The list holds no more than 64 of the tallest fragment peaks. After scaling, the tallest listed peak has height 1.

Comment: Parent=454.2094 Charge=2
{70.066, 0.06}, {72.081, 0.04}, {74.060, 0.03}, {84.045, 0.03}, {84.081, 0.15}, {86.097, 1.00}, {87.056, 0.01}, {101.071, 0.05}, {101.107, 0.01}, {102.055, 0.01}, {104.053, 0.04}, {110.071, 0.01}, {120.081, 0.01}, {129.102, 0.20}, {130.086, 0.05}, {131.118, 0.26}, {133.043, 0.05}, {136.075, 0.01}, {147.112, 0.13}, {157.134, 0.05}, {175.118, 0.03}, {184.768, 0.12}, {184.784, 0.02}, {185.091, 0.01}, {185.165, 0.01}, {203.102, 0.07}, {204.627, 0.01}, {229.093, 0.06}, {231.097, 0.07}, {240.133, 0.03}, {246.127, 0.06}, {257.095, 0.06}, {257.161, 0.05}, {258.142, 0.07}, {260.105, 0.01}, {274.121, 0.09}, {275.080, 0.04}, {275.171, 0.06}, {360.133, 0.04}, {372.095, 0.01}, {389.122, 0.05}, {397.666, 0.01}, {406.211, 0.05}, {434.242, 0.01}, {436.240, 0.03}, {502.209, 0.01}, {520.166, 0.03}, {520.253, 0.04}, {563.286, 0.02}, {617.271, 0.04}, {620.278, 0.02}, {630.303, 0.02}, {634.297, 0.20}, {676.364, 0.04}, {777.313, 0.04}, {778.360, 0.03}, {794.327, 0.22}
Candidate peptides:
1) LC[+57.0215]NNMQK	99%
Molecular formula: C35H62N12O12S2; Share of listed intensity explained: 71%; Cleavages seen: 6 of 6; Taxon: Homo sapiens; Measured neutral mass: 906.404 Da; Residues whose order the peaks leave open: none
Assigned peaks: y1 at 147.11; y2 at 275.17; y3 at 406.21; y4 at 520.25; y5 at 634.30; y6 at 794.33; y6++ at 397.67; b2 at 274.12; b4 at 502.21; y1-H2O at 129.10; y1-NH3 at 130.09; y2-H2O at 257.16; y2-NH3 at 258.14; y5-NH3 at 617.27; a2 at 246.13; internal-NN at 229.09; internal-MQ at 260.11; internal-C[+57.0215]N at 275.08; internal-NNM at 360.13; internal-C[+57.0215]NN at 389.12; internal-C[+57.0215]NNM at 520.17; imm(Q-NH3) at 84.05; imm(K-NH3) at 84.08; imm(L/I) at 86.10; imm(N) at 87.06; imm(Q) at 101.07; imm(K) at 101.11; imm(M) at 104.05; imm(C(cam)) at 133.04

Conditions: Organism: Homo sapiens. Conditions of this sample: material: high-grade serous ovarian tumour tissue; clinical group: high-grade serous ovarian cancer. The proteins had been digested by trypsin. Fragment ions were generated by HCD.